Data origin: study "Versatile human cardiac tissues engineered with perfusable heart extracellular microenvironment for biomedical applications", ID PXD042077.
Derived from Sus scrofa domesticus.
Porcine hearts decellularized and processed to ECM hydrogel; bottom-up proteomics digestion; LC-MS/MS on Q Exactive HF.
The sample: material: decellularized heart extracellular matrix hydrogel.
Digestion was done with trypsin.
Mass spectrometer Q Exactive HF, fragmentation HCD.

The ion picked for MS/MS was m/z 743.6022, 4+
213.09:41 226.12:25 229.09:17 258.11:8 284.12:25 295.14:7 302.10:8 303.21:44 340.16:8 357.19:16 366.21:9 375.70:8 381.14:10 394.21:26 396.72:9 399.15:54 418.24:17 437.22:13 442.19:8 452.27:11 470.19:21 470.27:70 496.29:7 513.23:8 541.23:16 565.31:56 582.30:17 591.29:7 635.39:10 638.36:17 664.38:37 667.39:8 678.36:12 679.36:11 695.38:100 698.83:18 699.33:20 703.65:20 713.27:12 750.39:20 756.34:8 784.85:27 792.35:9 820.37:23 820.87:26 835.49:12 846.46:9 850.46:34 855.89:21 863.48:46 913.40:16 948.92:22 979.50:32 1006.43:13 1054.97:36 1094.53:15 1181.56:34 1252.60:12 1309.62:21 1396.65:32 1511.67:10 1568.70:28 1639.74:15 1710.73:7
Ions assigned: 303.21: y(2), 418.24: y(3), 565.31: y(4), 664.38: y(5), 850.46: y(6), 979.50: y(7), 1094.53: y(8), 1181.56: y(9), 591.29: y(9)++, 1252.60: y(10), 1309.62: y(11), 437.22: y(11)+++, 1396.65: y(12), 698.83: y(12)++, 1511.67: y(13), 756.34: y(13)++, 1568.70: y(14), 784.85: y(14)++, 1639.74: y(15), 820.37: y(15)++, 855.89: y(16)++, 913.40: y(17)++, 948.92: y(18)++, 1006.43: y(19)++, 1054.97: y(20)++, 703.65: y(20)+++, 229.09: b(2), 357.19: b(3), 470.27: b(4), 638.36: b(6), 695.38: b(7), 396.72: b(8)++, 863.48: b(9), 340.16: b(3)-NH3, 452.27: b(4)-H2O, 678.36: b(7)-NH3, 846.46: b(9)-NH3, 667.39: a(7), 213.09: internal-PD, 226.12: internal-PAG, 258.11: internal-ADA, 284.12: internal-APD, 302.10: internal-DAD, 394.21: internal-PAGPA, 399.15: internal-PDAD, 470.19: internal-PDADA, 541.23: internal-PDADAA, 699.33: y(12)++ iso1, 820.87: y(15)++ iso1
Interpretation: [Carbamidomethyl]-GNKIPAGPAPDADAAGDSGASDEWVFDRK
Posterior probability: 70%
Lower-ranked matches: none